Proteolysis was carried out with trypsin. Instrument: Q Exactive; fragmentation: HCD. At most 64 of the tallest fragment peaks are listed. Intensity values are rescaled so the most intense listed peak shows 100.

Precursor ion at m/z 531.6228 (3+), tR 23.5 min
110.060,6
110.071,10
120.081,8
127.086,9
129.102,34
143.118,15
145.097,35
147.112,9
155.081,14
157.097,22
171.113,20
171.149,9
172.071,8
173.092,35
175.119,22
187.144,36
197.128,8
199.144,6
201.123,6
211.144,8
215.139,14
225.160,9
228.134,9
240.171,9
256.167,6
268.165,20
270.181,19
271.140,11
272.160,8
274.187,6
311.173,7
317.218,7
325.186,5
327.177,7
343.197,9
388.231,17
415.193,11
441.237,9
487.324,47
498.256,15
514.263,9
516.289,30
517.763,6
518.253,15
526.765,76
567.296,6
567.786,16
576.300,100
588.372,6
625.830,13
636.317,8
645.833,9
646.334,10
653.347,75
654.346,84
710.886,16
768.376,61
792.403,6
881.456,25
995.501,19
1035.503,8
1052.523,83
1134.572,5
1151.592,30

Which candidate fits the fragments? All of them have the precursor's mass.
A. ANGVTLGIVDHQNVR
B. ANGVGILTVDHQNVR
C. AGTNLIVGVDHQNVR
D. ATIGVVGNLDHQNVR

It is D, ATIGVVGNLDHQNVR. The b and y ion matches total 7 for A, 7 for B, 7 for C and 20 for D.

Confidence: very high
Ion assignments: 110.07 is Imm-H | 129.10 is int GV-CO | 143.12 is int IG-CO | 145.10 is a2 | 155.08 is b2-H2O | 157.10 is int GV | 171.11 is int IG | 171.15 is int VV-CO | 172.07 is int GN | 173.09 is b2 | 175.12 is y1 | 187.14 is int TI-CO | 197.13 is int TI-H2O | 199.14 is int VV | 215.14 is int TI | 228.13 is int NL | 256.17 is int GVV | 268.17 is b3-H2O | 270.18 is int IGV | 271.14 is int VGN | 272.16 is int TIG | 274.19 is y2 | 325.19 is b4-H2O | 327.18 is y5++ | 343.20 is b4 | 388.23 is y3 | 441.24 is y7++ | 498.26 is y8++ | 516.29 is y4 | 517.76 is y9-H2O++ | 518.25 is y9-NH3++ | 526.77 is y9++ | 567.30 is y10-H2O++ | 567.79 is y10-NH3++ | 576.30 is y10++ | 625.83 is y11++ | 636.32 is y5-NH3 | 645.83 is y12-NH3++ | 646.33 is y12-NH3++ 13C | 653.35 is y5 | 654.35 is y12++ | 710.89 is y13++ | 768.38 is y6 | 881.46 is y7 | 995.50 is y8 | 1035.50 is y9-NH3 | 1052.52 is y9 | 1134.57 is y10-NH3 | 1151.59 is y10